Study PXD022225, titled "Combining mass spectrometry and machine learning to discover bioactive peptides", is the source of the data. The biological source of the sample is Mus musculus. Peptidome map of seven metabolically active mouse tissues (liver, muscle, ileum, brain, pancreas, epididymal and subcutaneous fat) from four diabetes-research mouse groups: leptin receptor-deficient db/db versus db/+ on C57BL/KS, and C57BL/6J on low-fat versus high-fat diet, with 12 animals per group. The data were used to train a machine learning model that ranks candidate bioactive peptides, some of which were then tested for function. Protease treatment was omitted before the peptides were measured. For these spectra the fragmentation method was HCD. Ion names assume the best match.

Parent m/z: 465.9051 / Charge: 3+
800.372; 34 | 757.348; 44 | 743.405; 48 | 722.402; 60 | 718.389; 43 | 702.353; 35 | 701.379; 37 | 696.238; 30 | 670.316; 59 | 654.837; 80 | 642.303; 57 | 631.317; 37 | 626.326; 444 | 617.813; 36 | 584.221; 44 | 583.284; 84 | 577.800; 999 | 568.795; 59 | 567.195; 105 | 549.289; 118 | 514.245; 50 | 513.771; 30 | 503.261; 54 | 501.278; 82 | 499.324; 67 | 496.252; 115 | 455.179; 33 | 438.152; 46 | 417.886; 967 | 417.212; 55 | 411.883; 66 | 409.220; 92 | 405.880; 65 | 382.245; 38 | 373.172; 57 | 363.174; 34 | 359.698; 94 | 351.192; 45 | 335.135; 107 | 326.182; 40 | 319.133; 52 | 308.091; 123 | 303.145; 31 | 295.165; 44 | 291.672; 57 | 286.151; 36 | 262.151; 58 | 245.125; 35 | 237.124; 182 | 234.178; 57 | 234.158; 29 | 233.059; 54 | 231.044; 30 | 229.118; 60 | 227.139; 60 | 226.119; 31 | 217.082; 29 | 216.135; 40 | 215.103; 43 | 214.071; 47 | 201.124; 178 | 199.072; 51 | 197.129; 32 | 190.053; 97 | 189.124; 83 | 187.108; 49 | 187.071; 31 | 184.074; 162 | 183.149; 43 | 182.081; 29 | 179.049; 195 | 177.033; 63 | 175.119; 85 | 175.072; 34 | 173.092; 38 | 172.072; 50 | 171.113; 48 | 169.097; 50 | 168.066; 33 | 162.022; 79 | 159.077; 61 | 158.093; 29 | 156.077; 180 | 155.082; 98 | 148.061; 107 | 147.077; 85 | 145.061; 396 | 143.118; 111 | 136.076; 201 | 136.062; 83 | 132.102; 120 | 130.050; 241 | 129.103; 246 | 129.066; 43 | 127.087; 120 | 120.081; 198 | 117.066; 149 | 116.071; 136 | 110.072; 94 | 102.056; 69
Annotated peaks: 175.119 = y1; 262.151 = y2; 409.220 = y3; 496.252 = y4; 583.284 = y5; 670.316 = y6; 757.348 = y7; 513.771 = y9²⁺; 549.289 = y10²⁺; 577.800 = y11²⁺; 626.326 = y12²⁺; 417.886 = y12³⁺; 654.837 = y13²⁺; 145.061 = b2; 158.093 = y1-NH3; 245.125 = y2-NH3; 568.795 = y11-H2O²⁺; 617.813 = y12-NH3²⁺; 117.066 = a2; 226.119 = internal PGA; 120.081 = immonium F
Proposed peptide: SGPGARISSSSFSR
P(correct): 99%
Calculated monoisotopic mass: 1394.6902 Da
Explained intensity: 42%
Backbone bonds with an ion: 12 of 13
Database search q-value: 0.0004
Protein match: Keratin, type II cytoskeletal 8 (Krt8, P11679)
Neutral mass: 1394.693 Da